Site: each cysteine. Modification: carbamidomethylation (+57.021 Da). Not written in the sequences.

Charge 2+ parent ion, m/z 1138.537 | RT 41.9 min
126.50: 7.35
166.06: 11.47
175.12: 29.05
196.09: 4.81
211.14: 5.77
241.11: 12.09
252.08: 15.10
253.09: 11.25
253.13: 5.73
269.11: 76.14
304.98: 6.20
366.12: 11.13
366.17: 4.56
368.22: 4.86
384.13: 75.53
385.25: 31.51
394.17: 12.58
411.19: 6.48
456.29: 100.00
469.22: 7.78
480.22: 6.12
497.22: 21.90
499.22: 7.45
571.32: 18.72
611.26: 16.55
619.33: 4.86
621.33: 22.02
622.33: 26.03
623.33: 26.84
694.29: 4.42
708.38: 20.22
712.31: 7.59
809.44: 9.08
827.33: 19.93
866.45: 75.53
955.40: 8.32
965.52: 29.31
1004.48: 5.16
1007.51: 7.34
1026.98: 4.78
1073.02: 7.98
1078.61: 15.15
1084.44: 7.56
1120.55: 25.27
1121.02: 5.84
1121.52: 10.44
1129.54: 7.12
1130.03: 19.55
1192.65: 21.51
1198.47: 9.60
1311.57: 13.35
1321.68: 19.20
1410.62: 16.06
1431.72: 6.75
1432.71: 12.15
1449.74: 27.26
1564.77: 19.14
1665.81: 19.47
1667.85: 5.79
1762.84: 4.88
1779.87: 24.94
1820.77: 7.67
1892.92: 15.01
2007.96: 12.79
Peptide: MHDLNTDQENLVGTHDAPIR (very high)
PTMs: none; Molecular formula: C94H150N30O34S; Calculated monoisotopic mass: 2275.0651 Da; From protein: Mitotic checkpoint protein BUB3 (Bub3, Q9WVA3); Position in protein: 81-100; Species: Mus musculus; Measured neutral mass: 2275.059 Da
Peak labels: y1 at 175.12; internal-PI at 211.14; a2 at 241.11; internal-HD at 253.09; b2 at 269.11; b3-H2O at 366.12; internal-HDL at 366.17; y3-NH3 at 368.22; b3 at 384.13; y3 at 385.25; y4 at 456.29; a4 at 469.22; internal-HDLN at 480.22; b4 at 497.22; y5 at 571.32; b5 at 611.26; b6-H2O at 694.29; y6 at 708.38; b6 at 712.31; b7 at 827.33; y8 at 866.45; b8 at 955.40; y9 at 965.52; y18++ at 1004.48; y19++ at 1073.02; y10 at 1078.61; b9 at 1084.44; prec-H2O++ at 1129.54; prec-NH3++ at 1130.03; y11 at 1192.65; b10 at 1198.47; b11 at 1311.57; y12 at 1321.68; b12 at 1410.62; y13-H2O at 1431.72; y13-NH3 at 1432.71; y13 at 1449.74; y14 at 1564.77; y15 at 1665.81; y16-NH3 at 1762.84; y16 at 1779.87; b16 at 1820.77; y17 at 1892.92; y18 at 2007.96

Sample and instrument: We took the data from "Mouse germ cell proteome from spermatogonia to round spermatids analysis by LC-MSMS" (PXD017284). Biological source: Mus musculus. Digested with trypsin. Run on Q Exactive HF, fragmented with HCD.